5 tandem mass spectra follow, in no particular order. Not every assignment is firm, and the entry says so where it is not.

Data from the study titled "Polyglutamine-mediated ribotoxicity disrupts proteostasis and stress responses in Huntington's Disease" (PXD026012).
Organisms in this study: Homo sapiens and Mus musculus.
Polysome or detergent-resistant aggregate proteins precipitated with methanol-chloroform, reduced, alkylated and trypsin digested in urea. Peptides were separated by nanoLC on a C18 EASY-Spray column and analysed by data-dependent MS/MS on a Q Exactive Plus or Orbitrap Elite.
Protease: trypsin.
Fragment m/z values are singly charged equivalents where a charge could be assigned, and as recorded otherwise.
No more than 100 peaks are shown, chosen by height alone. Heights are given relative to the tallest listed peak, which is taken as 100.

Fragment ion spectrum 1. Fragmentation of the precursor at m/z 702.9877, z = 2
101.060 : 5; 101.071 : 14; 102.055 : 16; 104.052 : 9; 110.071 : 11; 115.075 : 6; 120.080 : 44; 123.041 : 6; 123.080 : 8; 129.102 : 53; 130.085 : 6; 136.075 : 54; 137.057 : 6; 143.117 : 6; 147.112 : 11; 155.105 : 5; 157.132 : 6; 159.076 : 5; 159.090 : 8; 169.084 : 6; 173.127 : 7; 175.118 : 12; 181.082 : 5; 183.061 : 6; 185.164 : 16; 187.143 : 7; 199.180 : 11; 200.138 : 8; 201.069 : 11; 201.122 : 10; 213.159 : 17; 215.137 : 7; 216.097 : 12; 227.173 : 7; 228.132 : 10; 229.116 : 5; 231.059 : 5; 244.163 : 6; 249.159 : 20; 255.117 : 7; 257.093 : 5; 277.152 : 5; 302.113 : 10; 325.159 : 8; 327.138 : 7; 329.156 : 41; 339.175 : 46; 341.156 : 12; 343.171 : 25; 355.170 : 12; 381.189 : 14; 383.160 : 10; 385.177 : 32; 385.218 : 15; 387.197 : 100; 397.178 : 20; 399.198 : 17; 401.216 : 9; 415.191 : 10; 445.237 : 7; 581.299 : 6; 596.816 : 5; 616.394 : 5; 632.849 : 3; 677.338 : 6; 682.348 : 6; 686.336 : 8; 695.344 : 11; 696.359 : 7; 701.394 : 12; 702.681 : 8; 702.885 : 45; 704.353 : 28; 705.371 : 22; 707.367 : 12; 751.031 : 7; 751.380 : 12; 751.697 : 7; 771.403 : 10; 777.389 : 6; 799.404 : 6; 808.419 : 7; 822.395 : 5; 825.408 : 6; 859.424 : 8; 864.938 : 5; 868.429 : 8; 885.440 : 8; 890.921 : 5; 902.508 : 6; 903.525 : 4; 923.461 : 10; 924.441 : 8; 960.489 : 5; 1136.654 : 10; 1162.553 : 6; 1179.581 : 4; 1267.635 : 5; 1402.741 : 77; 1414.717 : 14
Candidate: none found

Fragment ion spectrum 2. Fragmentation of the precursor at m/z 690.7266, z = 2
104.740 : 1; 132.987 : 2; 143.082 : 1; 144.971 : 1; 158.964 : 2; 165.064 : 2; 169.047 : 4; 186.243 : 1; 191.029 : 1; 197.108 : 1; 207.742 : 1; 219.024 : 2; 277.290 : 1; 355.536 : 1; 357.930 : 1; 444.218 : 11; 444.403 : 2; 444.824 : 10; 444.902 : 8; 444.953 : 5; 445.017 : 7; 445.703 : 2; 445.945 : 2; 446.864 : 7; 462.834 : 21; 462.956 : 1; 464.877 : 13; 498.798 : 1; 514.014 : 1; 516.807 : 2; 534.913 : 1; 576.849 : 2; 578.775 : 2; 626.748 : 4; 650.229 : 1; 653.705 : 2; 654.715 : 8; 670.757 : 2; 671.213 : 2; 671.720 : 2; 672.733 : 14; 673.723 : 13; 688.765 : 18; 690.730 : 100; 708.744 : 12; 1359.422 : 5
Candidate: none found

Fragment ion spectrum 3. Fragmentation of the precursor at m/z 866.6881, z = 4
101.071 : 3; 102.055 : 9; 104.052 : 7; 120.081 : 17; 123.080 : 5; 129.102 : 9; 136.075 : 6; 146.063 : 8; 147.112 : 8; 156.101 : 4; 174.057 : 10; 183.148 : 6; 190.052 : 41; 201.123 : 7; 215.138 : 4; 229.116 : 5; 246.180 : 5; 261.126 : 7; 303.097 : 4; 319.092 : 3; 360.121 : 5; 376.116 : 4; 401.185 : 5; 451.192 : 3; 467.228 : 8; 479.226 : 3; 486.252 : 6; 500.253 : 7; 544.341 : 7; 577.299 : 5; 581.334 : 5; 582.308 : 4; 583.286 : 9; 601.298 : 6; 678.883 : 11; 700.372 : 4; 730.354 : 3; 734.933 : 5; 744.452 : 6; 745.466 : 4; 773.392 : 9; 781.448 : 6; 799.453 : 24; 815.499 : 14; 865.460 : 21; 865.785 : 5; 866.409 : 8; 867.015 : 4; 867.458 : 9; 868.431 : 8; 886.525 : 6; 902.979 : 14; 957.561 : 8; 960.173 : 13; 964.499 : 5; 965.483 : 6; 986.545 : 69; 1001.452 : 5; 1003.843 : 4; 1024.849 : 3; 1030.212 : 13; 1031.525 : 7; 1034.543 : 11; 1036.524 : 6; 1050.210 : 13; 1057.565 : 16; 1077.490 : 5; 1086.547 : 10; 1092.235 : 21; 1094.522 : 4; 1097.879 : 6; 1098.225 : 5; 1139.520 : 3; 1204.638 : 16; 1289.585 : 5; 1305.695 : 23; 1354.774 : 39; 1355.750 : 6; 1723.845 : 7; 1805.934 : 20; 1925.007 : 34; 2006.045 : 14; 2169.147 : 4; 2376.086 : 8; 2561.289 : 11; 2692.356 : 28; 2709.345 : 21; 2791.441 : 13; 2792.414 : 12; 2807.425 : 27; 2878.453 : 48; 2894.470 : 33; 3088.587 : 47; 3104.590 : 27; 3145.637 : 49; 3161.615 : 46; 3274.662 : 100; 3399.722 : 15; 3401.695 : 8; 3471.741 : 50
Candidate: [+42.0106]-MEGPLSVFGDRSTGEAVRSQNVM[+15.9949]AAASIANIVK
Confidence: 0.75
Not ruled out: [+42.0106]-M[+15.9949]EGPLSVFGDRSTGEAVRSQNVMAAASIANIVK (0.10)
Protein: T-complex protein 1 subunit alpha (Tcp1, P11983)
Location: 1-33
Species: Mus musculus
Ion assignments (top candidate):
y1+: 147.112
y2+: 246.180
y5+: 544.341
y7+: 744.452
y8+: 815.499
y9+: 886.525
y10+: 957.561
y25+: 2561.289
y27+: 2807.425
y28+: 2894.470
y28+++: 965.483
y30+: 3104.590
y31+: 3161.615
b1+: 174.057
b2+: 303.097
b3+: 360.121
b24++: 1289.585
y1-H2O+: 129.102
y22-CH4SO+: 2169.147
b19-NH3++: 1001.452
a1+: 146.063
imm. Q: 101.071
imm. E: 102.055
imm. M: 104.052
imm. F: 120.081

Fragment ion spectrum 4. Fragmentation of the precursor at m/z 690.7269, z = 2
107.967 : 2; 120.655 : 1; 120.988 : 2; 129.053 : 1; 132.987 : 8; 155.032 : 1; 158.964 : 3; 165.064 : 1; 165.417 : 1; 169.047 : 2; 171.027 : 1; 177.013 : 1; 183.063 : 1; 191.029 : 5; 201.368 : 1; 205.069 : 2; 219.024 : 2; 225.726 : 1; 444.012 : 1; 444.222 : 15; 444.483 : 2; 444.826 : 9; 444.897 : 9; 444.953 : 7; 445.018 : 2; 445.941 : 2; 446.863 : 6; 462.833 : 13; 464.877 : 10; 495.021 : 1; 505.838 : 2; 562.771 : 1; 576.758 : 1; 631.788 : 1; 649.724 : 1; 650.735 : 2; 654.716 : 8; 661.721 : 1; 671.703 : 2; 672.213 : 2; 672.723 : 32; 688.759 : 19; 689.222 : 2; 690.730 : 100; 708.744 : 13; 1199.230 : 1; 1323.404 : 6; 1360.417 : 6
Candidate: unknown

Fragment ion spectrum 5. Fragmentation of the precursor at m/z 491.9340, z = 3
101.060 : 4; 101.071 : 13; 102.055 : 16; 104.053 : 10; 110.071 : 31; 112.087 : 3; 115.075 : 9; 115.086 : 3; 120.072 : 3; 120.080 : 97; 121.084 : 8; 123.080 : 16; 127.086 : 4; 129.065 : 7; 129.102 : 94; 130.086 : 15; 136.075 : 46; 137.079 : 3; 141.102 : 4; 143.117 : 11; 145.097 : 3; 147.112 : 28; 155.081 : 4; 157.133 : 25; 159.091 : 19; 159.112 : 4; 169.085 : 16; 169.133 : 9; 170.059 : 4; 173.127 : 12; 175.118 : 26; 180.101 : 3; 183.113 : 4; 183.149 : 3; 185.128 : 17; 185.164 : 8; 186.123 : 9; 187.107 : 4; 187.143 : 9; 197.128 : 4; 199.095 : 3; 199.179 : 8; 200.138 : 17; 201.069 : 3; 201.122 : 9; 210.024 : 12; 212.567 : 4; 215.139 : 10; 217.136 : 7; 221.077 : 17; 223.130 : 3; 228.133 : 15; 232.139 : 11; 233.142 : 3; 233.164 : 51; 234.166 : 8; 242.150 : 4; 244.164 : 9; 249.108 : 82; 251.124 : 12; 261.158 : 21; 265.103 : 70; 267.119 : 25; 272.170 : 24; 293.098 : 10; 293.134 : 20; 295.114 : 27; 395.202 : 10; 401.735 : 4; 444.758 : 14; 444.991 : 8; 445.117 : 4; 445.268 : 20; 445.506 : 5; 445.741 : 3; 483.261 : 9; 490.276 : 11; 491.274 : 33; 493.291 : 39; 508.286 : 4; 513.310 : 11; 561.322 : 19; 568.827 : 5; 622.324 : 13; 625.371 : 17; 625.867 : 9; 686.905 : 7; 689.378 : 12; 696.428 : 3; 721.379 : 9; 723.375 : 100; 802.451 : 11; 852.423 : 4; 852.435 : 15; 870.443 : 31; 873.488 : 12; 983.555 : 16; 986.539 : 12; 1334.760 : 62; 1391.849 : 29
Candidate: unidentified